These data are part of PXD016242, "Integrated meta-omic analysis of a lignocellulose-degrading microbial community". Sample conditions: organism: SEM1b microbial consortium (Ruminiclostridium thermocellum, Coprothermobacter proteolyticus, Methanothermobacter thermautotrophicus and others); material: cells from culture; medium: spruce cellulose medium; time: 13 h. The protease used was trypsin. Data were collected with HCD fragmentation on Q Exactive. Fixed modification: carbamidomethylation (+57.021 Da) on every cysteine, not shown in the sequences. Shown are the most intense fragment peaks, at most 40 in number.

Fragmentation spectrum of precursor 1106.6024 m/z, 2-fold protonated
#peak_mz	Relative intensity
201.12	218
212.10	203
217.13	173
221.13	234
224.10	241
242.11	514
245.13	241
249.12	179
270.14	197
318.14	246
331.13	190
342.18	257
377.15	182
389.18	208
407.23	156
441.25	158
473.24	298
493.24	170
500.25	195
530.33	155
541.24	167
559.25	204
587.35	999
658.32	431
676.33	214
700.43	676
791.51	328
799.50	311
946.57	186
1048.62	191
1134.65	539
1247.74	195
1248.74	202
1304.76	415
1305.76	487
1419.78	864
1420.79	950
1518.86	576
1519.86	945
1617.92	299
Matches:
1) GTTFSTVVDGLSTFVIGGNLVK (very strong)
Formula: C100H162N24O32; Calculated mass: 2211.1787 Da; Matched intensity: 71%; Order not shown by the fragments: G1-T6, S12-T13, G18-K22
Peak annotations: 201.12 internal-TV; 221.13 internal-TF-CO; 242.11 b3-H2O; 249.12 internal-TF; 342.18 internal-IGGN; 389.18 b4-H2O; 530.33 y5; 587.35 y6; 676.33 b7-H2O; 700.43 y7; 799.50 y8; 946.57 y9; 1134.65 y11; 1247.74 y12; 1248.74 y12 isotope; 1304.76 y13; 1305.76 y13 isotope; 1419.78 y14; 1420.79 y14 isotope; 1518.86 y15; 1519.86 y15 isotope; 1617.92 y16